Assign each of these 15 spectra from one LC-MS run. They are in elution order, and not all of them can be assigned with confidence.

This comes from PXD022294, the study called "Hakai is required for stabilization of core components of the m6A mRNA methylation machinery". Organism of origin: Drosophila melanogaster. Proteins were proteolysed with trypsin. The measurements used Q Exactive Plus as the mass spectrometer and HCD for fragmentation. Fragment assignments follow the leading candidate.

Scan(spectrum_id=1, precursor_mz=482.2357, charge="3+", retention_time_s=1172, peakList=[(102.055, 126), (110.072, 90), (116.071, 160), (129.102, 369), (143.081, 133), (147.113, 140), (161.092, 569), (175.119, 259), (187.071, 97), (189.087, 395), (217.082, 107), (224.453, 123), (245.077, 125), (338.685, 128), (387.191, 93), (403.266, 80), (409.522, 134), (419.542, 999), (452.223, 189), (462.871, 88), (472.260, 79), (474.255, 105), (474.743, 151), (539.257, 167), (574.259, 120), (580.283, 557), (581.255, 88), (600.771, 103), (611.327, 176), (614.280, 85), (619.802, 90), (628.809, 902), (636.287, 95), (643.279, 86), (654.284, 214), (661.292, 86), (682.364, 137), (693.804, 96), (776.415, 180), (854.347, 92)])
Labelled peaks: y1 = 147.113; y3 = 403.266; y6++ = 338.685; y11++ = 580.283; y11+++ = 387.191; y12++ = 628.809; y12+++ = 419.542; b2 = 189.087; y1-H2O = 129.102; y12-H2O++ = 619.802; a2 = 161.092; PPEAGE internal = 581.255; immonium E = 102.055
Plausible peptides:
  TSPPEAGESADKQK (highly likely)
Monoisotopic mass: 1443.6842 Da; Precursor mass error: +0.8 ppm; Bond coverage: 5 of 13

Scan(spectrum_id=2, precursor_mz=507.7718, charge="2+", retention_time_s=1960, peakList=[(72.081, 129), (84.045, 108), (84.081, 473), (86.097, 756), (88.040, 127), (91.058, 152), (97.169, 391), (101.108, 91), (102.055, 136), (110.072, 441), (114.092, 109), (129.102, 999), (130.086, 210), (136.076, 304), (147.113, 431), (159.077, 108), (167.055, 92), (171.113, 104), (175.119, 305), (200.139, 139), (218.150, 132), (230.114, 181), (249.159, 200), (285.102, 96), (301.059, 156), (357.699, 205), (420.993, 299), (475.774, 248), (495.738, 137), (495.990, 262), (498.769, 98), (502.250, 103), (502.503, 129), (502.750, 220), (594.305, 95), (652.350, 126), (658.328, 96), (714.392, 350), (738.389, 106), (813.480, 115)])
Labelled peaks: none made
Plausible peptides: no reliable match

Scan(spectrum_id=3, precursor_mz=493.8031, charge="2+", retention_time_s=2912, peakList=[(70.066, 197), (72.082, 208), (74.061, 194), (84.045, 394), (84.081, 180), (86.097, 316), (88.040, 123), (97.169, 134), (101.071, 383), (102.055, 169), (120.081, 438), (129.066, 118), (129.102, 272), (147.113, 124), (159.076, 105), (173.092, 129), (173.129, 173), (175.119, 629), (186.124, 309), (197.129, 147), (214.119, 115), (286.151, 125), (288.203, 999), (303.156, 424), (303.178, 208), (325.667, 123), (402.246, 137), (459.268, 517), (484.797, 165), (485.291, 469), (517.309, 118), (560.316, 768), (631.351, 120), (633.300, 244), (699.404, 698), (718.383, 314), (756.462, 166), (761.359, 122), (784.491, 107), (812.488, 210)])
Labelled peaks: none made
Plausible peptides: not identified

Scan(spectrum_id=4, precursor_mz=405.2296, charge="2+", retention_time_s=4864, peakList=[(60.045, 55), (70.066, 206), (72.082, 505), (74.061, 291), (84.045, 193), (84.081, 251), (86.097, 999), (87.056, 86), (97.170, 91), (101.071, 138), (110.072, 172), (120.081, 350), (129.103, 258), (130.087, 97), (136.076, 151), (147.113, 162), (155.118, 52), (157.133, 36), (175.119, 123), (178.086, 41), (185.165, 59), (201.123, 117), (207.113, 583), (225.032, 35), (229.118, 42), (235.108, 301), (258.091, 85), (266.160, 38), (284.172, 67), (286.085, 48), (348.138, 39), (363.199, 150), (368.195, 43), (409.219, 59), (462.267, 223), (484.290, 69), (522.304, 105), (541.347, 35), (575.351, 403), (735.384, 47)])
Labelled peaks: y1 = 175.119; y3 = 363.199; y4 = 462.267; y5 = 575.351; b2 = 235.108; a1 = 60.045; a2 = 207.113; immonium V = 72.082; immonium T = 74.061; immonium L/I = 86.097; immonium F = 120.081
Plausible peptides:
  SFLVSTR (about even)

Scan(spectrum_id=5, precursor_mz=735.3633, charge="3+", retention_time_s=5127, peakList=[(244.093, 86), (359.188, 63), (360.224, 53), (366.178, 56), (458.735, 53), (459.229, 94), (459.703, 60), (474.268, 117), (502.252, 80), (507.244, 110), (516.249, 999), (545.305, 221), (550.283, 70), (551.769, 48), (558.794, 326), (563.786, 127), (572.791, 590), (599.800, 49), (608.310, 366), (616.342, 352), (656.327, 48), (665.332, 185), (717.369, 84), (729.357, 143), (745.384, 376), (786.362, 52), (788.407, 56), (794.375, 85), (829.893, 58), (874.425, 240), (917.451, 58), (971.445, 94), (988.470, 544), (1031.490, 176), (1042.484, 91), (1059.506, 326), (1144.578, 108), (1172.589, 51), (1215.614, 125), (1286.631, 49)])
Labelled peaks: y3 = 360.224; y4 = 474.268; y5 = 545.305; y6 = 616.342; y7 = 745.384; y8 = 874.425; y9 = 988.470; y10 = 1059.506; y11 = 1172.589; y12 = 1286.631; b3 = 366.178; b6 = 717.369; b6++ = 359.188; b7 = 788.407; b8 = 917.451; b8++ = 459.229; b9 = 1031.490; b9++ = 516.249; b10 = 1144.578; b10++ = 572.791; b11 = 1215.614; b11++ = 608.310; b12++ = 665.332; b14++ = 794.375; b15++ = 829.893; y9-NH3 = 971.445; y10-NH3 = 1042.484; b9-H2O++ = 507.244; b10-H2O++ = 563.786; b11-NH3++ = 599.800; b12-H2O++ = 656.327; precursor-NH3+++ = 729.357; EN internal = 244.093
Plausible peptides:
  IDHTLHAENLANEEAANNVK with an M+1 precursor (highly likely)
Monoisotopic mass: 2202.0665 Da; Bond coverage: 13 of 19

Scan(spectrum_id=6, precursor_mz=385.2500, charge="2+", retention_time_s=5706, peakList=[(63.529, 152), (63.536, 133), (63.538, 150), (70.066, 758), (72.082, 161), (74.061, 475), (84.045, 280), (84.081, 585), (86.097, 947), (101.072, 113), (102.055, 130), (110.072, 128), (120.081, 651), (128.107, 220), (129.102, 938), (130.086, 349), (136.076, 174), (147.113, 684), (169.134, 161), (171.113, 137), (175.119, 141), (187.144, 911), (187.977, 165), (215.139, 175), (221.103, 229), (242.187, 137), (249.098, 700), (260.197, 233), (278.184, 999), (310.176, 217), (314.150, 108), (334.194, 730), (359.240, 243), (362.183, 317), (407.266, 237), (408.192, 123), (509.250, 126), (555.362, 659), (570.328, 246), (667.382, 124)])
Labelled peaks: none made
Plausible peptides: none found

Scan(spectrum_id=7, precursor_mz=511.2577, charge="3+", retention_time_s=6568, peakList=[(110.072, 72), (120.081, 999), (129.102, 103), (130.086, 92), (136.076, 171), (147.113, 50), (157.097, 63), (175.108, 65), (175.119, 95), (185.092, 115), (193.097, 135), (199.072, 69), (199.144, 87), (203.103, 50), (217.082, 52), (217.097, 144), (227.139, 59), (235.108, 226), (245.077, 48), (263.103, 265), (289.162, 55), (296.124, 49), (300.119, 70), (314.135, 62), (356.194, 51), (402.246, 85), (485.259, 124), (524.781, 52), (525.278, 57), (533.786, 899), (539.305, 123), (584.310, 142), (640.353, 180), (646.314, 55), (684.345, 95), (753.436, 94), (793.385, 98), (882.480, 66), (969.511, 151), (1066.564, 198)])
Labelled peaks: none made
Plausible peptides: unidentified

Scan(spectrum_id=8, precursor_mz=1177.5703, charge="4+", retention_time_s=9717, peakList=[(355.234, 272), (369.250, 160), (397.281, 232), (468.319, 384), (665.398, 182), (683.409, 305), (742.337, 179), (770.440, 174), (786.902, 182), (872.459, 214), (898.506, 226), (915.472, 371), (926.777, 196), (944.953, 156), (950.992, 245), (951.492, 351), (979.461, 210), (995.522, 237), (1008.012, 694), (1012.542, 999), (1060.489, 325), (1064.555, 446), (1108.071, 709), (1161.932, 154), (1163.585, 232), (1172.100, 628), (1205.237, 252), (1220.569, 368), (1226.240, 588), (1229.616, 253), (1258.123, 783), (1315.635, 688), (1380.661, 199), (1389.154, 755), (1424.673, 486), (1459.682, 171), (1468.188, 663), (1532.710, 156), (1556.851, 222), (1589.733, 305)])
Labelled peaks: none made
Plausible peptides: no peptide assigned

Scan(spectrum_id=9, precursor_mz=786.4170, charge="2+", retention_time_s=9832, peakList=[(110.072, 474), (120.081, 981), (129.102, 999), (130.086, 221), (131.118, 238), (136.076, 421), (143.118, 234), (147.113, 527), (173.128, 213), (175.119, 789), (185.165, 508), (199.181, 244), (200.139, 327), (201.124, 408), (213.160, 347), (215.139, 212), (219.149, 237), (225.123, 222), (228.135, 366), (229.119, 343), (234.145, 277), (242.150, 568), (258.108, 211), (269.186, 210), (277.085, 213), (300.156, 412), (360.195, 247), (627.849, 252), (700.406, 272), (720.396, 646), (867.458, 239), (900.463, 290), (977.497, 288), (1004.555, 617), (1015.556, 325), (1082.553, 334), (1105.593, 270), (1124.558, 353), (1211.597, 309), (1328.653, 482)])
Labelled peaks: none made
Plausible peptides: unassigned

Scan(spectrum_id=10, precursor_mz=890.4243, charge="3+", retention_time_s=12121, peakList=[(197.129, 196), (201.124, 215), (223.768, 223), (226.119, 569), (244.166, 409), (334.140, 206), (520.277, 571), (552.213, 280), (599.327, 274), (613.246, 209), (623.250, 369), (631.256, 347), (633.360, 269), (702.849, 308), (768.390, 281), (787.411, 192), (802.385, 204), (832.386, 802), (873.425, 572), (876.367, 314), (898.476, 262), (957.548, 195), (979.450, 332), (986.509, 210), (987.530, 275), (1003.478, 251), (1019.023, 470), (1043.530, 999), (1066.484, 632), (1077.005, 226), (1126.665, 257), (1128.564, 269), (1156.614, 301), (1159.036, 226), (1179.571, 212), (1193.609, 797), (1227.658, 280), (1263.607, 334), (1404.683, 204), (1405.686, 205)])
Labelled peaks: none made
Plausible peptides: none found
Some peaks fit a peptide that may have been co-isolated: TAEEEAPPPLDLPQISFPDM(ox)ASAPK, charge 3, m/z 889.77; its peaks: y2 = 244.166; b6 = 631.256; y8 = 832.386; y9 = 979.450; y10 = 1066.484; y11 = 1179.571; b12 = 1263.607; y13 = 1404.683

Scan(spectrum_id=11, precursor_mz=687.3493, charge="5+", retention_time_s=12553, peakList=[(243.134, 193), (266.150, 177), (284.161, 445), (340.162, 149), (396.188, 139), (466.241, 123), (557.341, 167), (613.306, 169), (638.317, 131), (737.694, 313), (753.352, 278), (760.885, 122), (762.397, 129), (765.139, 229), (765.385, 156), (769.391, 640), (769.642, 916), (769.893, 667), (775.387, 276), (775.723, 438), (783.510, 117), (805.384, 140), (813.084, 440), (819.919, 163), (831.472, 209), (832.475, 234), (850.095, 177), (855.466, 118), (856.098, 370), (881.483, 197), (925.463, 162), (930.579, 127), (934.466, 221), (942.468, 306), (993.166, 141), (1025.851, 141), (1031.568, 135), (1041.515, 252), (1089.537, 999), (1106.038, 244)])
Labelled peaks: none made
Plausible peptides: no peptide assigned

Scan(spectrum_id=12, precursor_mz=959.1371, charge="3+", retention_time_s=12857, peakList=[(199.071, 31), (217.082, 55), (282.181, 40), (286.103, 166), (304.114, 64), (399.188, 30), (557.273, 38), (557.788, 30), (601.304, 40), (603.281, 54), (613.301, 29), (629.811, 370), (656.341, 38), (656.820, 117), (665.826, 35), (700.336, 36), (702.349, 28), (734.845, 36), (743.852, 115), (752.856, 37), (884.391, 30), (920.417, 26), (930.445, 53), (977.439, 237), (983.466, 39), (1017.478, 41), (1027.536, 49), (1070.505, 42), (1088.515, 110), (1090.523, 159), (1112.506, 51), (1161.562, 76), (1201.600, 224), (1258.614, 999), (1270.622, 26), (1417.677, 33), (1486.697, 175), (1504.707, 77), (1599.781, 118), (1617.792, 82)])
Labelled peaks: none made
Plausible peptides: unassigned

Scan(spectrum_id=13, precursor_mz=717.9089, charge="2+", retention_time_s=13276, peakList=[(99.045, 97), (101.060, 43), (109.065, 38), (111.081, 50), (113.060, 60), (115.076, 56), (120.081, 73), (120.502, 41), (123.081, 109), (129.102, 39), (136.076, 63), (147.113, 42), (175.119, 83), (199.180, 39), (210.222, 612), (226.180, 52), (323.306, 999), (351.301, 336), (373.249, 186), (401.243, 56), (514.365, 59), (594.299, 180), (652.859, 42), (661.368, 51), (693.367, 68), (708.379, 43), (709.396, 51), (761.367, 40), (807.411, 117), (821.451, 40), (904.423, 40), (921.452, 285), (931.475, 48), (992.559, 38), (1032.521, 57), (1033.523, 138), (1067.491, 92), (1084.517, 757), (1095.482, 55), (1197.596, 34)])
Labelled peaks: none made
Plausible peptides: not identified

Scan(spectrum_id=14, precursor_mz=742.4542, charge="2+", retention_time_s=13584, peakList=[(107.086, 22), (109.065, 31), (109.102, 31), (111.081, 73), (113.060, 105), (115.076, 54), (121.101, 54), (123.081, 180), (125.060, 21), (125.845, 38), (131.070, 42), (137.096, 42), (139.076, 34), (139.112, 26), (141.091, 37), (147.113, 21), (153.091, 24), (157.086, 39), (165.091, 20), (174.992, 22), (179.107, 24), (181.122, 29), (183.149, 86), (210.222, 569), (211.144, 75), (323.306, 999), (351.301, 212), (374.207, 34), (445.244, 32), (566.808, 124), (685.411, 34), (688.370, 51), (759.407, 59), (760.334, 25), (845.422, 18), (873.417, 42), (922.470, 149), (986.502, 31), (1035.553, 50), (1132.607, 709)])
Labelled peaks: none made
Plausible peptides: no peptide assigned

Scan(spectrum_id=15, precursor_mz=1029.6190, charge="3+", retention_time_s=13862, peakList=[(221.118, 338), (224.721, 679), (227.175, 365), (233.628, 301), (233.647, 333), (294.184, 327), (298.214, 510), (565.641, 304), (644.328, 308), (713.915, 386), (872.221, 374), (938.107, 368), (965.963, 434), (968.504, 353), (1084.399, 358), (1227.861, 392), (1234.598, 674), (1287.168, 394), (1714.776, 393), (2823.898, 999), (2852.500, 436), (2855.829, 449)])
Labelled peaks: none made
Plausible peptides: unidentified